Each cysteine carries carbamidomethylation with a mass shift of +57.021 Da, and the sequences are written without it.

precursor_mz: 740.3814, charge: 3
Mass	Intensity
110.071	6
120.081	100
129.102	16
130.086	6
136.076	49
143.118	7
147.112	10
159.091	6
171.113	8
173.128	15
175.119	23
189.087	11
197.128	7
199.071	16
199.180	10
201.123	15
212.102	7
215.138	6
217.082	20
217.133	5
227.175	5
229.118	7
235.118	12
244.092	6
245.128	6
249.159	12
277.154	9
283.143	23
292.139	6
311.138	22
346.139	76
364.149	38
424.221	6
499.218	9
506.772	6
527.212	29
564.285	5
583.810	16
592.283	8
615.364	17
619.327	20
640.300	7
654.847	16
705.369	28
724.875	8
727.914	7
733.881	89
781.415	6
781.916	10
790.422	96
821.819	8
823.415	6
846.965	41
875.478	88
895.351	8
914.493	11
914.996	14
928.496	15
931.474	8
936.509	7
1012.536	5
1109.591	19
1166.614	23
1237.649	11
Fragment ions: y1 175.119, y5 615.364, y7 875.478, y8 1012.536, y8 2+ 506.772, y9 1109.591, y10 1166.614, y10 2+ 583.810, y11 1237.649, y11 2+ 619.327, y12 2+ 654.847, y13 2+ 705.369, y14 2+ 733.881, y15 2+ 790.422, y16 2+ 846.965, y17 2+ 928.496, b2 217.082, b3 364.149, b4 527.212, b5 640.300, y14-H2O 2+ 724.875, y15-H2O 2+ 781.415, y15-NH3 2+ 781.916, b2-H2O 199.071, b3-H2O 346.139, a2 189.087, a4 499.218, IG-CO internal 143.118, IG internal 171.113, II-CO internal 199.180, II internal 227.175, PH internal 235.118, YI-CO internal 249.159, YI internal 277.154, FY-CO internal 283.143, GPH internal 292.139, FY internal 311.138, FYI internal 424.221, PHPYP internal 592.283, imm(H) 110.071, imm(F) 120.081, imm(Y) 136.076
Assignment: DTFYIIGTAAGPHPYPLMVR (0.99)
Elemental formula: C104H155N25O27S; Theoretical neutral mass: 2218.1245 Da; Explained intensity: 85%; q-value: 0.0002; Measured neutral mass: 2218.122 Da

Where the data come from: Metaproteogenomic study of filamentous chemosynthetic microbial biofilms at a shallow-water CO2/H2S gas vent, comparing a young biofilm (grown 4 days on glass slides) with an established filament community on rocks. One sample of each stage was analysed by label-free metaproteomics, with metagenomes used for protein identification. Sample conditions: organism: microbial mat metagenome (Epsilon- and Gammaproteobacteria); material: filamentous microbial biofilm; setting: shallow-water marine gas vent, about 3 m depth; extract: total protein, Laemmli buffer and urea, in-gel trypsin digest; method: label-free nanoLC-MS/MS, C18, Q Exactive HF, data-dependent acquisition. The enzyme used for digestion was trypsin.